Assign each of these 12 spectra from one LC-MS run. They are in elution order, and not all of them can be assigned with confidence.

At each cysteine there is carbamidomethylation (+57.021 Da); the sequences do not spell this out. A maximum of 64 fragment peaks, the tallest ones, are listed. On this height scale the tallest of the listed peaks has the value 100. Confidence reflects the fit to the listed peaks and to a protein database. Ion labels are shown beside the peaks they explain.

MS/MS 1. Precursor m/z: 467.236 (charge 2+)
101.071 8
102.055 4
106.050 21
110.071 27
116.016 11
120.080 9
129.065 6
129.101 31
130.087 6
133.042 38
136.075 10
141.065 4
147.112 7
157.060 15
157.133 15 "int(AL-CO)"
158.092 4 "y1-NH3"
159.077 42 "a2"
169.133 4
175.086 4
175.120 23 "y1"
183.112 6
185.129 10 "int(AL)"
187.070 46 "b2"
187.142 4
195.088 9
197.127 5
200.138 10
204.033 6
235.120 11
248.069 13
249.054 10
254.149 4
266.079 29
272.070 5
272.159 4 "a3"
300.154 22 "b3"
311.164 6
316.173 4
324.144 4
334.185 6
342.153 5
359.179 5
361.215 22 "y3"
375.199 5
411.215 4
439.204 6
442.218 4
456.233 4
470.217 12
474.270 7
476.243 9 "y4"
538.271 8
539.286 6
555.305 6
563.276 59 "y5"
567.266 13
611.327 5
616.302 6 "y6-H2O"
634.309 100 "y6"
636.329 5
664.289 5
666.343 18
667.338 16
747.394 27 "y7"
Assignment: DALASDSVR
P(correct): 99%
Not ruled out: none
Calculated mass: 932.4563 Da

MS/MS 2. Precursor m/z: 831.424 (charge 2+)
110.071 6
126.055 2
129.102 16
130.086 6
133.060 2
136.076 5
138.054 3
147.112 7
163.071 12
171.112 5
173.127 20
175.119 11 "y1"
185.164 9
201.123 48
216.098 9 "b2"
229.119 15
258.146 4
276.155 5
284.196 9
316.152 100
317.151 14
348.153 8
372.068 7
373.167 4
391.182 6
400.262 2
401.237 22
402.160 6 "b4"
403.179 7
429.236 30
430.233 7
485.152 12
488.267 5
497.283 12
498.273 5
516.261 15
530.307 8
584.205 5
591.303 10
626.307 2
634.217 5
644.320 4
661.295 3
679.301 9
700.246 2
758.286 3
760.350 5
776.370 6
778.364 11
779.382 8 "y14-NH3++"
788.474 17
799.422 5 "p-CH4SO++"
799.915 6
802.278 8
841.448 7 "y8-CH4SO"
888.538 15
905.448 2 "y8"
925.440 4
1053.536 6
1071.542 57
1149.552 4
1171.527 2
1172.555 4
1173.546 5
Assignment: SQADINKNVDM[+15.9949]IAAR
P(correct): 50%
Not ruled out: none

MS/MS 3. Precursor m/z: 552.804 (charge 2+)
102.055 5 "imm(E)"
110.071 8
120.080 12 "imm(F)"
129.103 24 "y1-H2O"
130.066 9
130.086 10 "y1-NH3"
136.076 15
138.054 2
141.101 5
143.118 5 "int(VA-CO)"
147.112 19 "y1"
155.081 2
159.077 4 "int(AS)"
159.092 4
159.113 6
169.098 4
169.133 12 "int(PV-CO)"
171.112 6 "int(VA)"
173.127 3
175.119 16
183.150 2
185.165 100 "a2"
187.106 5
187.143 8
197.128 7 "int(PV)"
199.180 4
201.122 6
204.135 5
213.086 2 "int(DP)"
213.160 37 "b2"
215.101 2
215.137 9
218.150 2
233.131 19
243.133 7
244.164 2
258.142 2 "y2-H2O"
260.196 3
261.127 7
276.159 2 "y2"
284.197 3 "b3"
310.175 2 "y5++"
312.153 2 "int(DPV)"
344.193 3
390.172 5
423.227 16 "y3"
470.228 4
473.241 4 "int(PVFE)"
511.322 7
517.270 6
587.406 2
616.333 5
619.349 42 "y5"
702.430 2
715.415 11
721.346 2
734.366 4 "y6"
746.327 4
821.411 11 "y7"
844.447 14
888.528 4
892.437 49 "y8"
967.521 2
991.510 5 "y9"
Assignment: LVASDPVFEK
P(correct): 99%
Not ruled out: none
Calculated mass: 1103.5863 Da

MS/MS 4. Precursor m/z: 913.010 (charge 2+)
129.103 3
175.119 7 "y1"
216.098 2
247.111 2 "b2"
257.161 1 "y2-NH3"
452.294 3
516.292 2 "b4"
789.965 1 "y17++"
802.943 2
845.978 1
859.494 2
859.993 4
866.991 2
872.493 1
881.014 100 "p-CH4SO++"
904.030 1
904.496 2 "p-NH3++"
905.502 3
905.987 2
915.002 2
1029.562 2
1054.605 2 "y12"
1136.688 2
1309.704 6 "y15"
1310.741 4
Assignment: VM[+15.9949]LRPASPGTGVIAGGAVR
P(correct): 60%
Not ruled out: none

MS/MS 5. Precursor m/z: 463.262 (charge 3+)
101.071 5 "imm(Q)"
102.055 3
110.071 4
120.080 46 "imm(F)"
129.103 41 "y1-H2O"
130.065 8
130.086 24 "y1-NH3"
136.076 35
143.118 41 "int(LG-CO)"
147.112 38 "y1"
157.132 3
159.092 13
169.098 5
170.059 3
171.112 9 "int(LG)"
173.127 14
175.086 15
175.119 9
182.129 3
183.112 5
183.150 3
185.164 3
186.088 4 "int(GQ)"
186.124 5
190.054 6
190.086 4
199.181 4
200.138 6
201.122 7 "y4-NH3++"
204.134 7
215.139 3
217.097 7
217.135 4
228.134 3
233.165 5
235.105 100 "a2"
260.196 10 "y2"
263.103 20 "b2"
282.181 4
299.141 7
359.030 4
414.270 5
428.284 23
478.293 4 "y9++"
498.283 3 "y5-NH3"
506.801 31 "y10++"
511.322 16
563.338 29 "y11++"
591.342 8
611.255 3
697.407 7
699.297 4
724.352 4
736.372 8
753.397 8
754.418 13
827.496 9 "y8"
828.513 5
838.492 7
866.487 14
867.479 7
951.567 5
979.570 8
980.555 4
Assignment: DFLGQGVRPSALK
P(correct): 99%
Not ruled out: none
Calculated mass: 1386.7619 Da

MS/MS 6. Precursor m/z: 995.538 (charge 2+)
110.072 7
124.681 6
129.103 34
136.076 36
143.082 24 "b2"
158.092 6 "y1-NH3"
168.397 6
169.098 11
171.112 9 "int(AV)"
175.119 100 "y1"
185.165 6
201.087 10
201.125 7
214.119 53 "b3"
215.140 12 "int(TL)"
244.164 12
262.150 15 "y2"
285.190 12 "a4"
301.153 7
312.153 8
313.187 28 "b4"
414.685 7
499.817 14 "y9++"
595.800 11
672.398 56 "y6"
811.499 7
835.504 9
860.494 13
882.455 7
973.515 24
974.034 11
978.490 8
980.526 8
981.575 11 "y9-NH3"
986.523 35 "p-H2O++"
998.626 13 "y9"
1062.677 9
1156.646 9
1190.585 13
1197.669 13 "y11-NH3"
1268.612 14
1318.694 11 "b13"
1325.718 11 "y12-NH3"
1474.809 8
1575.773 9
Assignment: AAAVSTFQSEGLRPTLVSR
P(correct): 90%
Not ruled out: none
Calculated mass: 1989.0643 Da

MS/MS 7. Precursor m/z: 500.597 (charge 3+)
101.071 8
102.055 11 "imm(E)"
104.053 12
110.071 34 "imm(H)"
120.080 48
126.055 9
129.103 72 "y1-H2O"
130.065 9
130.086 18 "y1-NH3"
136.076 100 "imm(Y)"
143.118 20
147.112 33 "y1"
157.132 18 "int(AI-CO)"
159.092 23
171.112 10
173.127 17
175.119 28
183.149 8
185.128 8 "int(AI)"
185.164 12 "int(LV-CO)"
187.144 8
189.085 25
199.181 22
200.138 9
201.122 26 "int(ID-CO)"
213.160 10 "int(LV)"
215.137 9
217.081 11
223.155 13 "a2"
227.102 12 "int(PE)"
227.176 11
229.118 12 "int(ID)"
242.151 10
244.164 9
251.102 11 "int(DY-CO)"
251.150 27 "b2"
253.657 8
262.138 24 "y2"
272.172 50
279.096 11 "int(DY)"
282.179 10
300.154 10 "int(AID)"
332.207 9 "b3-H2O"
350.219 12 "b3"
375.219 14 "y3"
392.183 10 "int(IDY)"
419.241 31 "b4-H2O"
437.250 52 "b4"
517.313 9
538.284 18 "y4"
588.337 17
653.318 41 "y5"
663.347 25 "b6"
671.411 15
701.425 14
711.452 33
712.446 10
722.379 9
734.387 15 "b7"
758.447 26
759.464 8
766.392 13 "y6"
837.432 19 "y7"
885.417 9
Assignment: HLVSPEAIDYLDK
P(correct): 99%
Not ruled out: none
Calculated mass: 1498.7668 Da

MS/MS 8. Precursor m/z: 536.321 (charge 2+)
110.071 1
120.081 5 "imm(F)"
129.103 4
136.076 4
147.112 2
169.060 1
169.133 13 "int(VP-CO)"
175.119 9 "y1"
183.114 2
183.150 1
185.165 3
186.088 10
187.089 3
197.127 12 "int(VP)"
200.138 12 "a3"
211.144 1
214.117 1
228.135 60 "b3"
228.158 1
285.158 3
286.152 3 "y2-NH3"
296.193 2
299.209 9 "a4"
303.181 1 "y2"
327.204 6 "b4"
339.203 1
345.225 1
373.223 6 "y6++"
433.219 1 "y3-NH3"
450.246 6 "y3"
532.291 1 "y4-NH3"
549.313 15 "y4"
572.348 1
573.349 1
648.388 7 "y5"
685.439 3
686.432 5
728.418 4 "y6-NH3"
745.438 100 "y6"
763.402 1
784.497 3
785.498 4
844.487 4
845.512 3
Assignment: GGIVPVVFQR
P(correct): 99%
Not ruled out: none
Calculated mass: 1070.6237 Da

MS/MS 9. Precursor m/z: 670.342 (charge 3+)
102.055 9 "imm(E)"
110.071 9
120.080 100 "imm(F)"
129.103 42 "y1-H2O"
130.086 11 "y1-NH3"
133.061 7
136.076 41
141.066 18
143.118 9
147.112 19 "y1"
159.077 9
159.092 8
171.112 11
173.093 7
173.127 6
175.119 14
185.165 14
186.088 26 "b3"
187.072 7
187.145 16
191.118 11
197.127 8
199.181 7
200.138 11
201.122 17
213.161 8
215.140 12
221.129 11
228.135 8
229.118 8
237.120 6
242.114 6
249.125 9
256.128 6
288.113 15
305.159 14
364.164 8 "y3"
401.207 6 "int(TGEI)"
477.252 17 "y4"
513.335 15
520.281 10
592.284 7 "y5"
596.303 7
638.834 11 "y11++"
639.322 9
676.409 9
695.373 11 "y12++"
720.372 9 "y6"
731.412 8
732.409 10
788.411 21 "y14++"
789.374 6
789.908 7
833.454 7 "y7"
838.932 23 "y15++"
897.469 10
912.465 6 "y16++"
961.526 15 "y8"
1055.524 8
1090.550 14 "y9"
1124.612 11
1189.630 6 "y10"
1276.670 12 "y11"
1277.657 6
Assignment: GGAFTGEISVEQLKDLGCK
P(correct): 99%
Not ruled out: none
Calculated mass: 2007.9935 Da

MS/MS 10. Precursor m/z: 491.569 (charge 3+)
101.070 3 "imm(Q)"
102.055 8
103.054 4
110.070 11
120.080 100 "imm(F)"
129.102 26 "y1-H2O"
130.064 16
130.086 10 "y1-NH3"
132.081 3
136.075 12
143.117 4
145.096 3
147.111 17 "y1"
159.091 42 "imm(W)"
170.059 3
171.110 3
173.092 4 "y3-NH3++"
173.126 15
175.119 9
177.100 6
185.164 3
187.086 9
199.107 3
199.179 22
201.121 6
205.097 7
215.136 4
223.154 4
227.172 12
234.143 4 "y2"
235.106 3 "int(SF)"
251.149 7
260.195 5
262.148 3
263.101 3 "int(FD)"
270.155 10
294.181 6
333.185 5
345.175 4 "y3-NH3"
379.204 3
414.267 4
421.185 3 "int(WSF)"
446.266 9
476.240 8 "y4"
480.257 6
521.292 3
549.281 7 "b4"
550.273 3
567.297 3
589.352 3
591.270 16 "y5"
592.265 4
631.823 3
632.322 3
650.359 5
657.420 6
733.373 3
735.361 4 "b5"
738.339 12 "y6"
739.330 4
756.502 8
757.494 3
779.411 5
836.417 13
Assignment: KWSFWFDNQSK
P(correct): 98%
Not ruled out: none
Calculated mass: 1471.6884 Da

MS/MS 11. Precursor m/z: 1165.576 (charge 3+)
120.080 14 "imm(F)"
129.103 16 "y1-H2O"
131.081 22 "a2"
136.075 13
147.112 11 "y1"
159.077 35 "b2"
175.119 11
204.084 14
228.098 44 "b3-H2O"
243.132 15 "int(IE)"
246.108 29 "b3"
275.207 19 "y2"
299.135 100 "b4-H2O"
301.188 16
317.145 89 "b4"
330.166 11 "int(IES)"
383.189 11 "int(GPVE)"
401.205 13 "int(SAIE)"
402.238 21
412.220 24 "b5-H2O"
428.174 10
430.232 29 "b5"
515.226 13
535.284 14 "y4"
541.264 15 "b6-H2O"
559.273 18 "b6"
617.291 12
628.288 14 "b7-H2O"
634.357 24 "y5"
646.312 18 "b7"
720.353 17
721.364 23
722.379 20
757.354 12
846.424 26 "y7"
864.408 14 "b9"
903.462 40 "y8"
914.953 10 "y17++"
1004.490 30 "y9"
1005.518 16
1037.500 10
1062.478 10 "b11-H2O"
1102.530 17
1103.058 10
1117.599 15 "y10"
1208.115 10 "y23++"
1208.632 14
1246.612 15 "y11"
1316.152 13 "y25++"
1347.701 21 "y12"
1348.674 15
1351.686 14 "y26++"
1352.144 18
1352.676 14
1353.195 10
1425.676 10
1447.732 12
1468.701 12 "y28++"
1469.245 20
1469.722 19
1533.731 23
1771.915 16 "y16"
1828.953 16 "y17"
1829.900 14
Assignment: SASAIESFASELVESSAGPVEVTELTGPDVMEKK
P(correct): 99%
Not ruled out: none
Calculated mass: 3493.7022 Da

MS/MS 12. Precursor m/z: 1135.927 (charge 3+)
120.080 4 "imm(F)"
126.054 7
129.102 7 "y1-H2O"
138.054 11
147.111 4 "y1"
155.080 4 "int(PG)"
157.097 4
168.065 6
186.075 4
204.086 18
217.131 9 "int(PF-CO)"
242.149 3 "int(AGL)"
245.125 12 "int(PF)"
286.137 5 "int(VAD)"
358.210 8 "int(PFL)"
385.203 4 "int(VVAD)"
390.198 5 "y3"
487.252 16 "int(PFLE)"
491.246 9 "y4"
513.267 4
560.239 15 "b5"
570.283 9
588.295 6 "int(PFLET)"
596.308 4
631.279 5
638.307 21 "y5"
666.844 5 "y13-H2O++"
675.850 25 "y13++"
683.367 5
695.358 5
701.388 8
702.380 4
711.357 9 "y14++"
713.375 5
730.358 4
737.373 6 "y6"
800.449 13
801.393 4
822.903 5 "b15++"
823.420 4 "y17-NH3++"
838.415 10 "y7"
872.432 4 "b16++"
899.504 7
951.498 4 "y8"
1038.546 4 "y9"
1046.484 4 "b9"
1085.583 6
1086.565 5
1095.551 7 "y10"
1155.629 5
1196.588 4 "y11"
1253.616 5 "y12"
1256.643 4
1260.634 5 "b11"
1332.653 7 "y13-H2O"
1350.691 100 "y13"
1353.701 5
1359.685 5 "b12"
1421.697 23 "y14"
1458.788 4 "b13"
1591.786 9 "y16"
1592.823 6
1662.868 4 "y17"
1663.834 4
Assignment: GKDCVPFLETLVVADVAGLAPGTGSLTVFTNEK
P(correct): 99%
Not ruled out: none
Calculated mass: 3404.7538 Da

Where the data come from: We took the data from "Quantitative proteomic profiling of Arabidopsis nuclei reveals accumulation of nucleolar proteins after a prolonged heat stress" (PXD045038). The material is from Arabidopsis thaliana. Percoll-gradient nuclei isolation from seedlings; nuclear proteins stacked in SDS-PAGE gel, in-gel trypsin digestion; nanoAcquity nanoLC coupled to Q Exactive Plus, data-dependent acquisition, label-free XIC quantification (Proline). Sample details: strain: Col-0; material: seedling nuclei; time: 15-day-old seedlings; medium: MS medium with 1% sucrose; extract: nuclear protein extract. Proteins were cut into peptides with trypsin. The data come from Q Exactive Plus.